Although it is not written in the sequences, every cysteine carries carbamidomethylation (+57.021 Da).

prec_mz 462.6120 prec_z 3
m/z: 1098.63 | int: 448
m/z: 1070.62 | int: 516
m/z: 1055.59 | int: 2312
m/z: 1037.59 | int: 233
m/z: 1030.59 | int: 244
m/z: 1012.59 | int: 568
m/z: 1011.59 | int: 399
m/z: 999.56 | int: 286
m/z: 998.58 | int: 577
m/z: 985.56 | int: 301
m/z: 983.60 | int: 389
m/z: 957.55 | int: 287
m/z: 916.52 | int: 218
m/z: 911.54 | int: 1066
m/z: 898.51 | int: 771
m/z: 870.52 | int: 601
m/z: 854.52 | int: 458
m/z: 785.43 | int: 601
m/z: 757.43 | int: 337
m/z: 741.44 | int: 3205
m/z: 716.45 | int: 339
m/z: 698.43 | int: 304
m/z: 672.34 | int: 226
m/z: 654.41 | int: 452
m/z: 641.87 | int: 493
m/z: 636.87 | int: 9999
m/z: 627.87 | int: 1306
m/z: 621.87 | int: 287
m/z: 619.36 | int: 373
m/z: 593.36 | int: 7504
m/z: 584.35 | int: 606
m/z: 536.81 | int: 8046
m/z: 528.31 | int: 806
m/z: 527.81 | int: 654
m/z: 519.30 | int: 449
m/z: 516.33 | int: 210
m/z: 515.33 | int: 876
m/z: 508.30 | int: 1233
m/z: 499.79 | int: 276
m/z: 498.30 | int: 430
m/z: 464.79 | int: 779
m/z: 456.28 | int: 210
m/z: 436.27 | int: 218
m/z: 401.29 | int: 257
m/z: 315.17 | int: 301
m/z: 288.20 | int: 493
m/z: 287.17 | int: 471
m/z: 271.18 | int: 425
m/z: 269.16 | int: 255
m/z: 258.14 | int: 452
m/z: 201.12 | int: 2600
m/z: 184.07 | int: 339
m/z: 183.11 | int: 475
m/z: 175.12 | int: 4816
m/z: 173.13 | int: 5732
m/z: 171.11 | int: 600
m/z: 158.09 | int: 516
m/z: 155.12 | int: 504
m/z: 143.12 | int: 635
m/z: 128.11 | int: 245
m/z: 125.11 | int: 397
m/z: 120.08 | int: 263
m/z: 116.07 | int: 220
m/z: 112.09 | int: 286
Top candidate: LSLGSGISRNLLR (confidence 0.99)
Mods: none
Formula: C59H108N20O18
Calculated monoisotopic mass: 1384.8150 Da
Precursor neutral mass: 1384.814 Da
Order not fixed by the main ion series: G6-R9
Peak labels: 636.87 y12++ | 536.81 y10++ | 593.36 y11++ | 173.13 a2 | 175.12 y1 | 741.44 y6-NH3 | 201.12 b2 | 1055.59 y10-NH3 | 627.87 y12-H2O++ | 508.30 y9++ | 911.54 y8-NH3 | 515.33 y4 | 528.31 y10-NH3++ | 464.79 y8++ | 527.81 y10-H2O++ | 143.12 internal-LG-CO | 584.35 y11-H2O++ | 171.11 internal-LG | 998.58 y9-NH3 | 158.09 y1-NH3 | 288.20 y2 | 183.11 b2-H2O | 854.52 y7-NH3 | 258.14 internal-SLG | 654.41 y5-NH3 | 1098.63 b11 | 498.30 y4-NH3 | 271.18 y2-NH3 | 315.17 internal-LGSG | 112.09 imm(R-NH3) | 499.79 y9-NH3++ | 401.29 y3 | 456.28 y8-NH3++

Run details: Sample details: run type: standard. Fragmentation = HCD. Material: synthetic peptides.